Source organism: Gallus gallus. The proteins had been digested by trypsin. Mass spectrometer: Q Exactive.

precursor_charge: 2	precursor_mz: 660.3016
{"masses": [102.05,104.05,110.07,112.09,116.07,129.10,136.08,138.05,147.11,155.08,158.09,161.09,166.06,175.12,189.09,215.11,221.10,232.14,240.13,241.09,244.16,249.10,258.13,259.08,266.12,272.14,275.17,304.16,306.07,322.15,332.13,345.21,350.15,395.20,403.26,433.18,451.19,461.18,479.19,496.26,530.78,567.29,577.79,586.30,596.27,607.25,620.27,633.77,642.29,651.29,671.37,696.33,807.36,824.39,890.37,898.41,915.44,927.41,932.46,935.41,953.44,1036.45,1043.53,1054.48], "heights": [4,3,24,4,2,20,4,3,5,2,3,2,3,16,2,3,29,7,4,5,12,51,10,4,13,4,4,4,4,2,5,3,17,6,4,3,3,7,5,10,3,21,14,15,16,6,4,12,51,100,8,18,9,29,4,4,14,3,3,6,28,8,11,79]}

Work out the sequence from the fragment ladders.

The precursor sits at m/z 660.3016 with charge 2+, so the neutral mass is 1318.589 Da.

y ladder, read from the C-terminal end, beginning with water plus a proton (19.018):
y1 175.12: +156.10 = R
y2 232.14: +57.02 = G
y3 395.20: +163.06 = Y
y4 496.26: +101.06 = T
y5 567.29: +71.03 = A
y6 696.33: +129.04 = E
y7 824.39: +128.06 = Q
y8 953.44: +129.05 = E
y9 1054.48: +101.04 = T
What remains between the final y ion and the whole peptide (MH+)? 265.12 = a gap that may be H + Q (this step gives no order)

Reading, N- to C-terminus: <265.12>TEQEATYGR (unresolved stretches are given as masses).

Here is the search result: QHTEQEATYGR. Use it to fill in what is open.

Gap 265.12 -> QH (265.117)
Calculated mass 1318.590 Da; observed 1318.589 Da.

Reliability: confident
Labelled peaks: 110.07 immonium H, 112.09 immonium R-NH3, 136.08 immonium Y, 158.09 y1-NH3, 175.12 y1, 215.11 y2-NH3, 232.14 y2, 249.10 b2-NH3, 266.12 b2, 350.15 b3-NH3, 395.20 y3, 479.19 b4-NH3, 496.26 y4, 567.29 y5, 596.27 y10(2+), 607.25 b5-NH3, 651.29 p-H2O(2+), 696.33 y6, 807.36 y7-NH3, 824.39 y7, 935.41 y8-H2O, 953.44 y8, 1054.48 y9